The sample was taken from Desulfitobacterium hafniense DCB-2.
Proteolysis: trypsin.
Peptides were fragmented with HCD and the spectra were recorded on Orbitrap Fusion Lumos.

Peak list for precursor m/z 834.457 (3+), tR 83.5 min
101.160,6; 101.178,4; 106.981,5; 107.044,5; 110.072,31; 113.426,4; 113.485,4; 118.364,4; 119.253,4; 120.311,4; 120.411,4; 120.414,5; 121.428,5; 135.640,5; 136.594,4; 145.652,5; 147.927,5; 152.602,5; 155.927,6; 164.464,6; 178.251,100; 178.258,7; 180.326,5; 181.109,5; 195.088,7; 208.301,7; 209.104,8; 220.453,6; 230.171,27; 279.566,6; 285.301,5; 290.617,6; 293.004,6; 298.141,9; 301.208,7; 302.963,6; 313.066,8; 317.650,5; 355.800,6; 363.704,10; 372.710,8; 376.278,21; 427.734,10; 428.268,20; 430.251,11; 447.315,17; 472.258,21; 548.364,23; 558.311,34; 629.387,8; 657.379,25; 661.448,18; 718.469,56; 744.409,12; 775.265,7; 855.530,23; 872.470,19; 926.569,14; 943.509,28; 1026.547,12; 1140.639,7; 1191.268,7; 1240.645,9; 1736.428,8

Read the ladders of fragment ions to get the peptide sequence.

Precursor record: m/z 834.457 | charge 3+ | neutral mass 2500.349 Da.

Take water plus a proton (19.018) as the start and read the y series from the C-terminus:
y1 376.278: +357.260 = K(+229.16)
y2 447.315: +71.037 = A
y3 548.364: +101.049 = T
y4 661.448: +113.084 = L/I
y5 718.469: +57.021 = G
y6 855.530: +137.061 = H
y7 926.569: +71.039 = A
Last y ion to whole peptide (MH+): 1574.79 = an open gap

b series, N-terminal residue first, counted from a proton (1.007):
b1 301.208: +300.201 = A with the terminal +229.16
b2 430.251: +129.043 = E
b3 558.311: +128.060 = Q
b4 657.379: +99.068 = V
b5 744.409: +87.030 = S
b6 872.470: +128.061 = Q
b7 943.509: +71.039 = A

b 943.509 plus y 926.569 differs from the neutral mass plus two protons by 632.29 = an open gap

Sequence with mass gaps: (+229.16)-AEQVSQA[632.29 Da]AHGLTAK(+229.16). L = Leu or Ile.

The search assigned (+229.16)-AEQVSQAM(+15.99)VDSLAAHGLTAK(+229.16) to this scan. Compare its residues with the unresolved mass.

Gap 632.29 -> M(+15.99)VDSLA (632.284)
Calculated mass 2500.336 Da; observed 2500.349 Da.

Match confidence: 99%
Assigned peaks: imm H 110.072, internal AH-CO 181.109, internal HG 195.088, internal AH 209.104, tag ion 230.171, b1 301.208, y1 376.278, y6++ 428.268, b2 430.251, y2 447.315, y3 548.364, b3 558.311, a4 629.387, b4 657.379, y4 661.448, y5 718.469, b5 744.409, y6 855.530, b6 872.470, y7 926.569, b7 943.509, b8-CH4SO 1026.547, b10-CH4SO 1240.645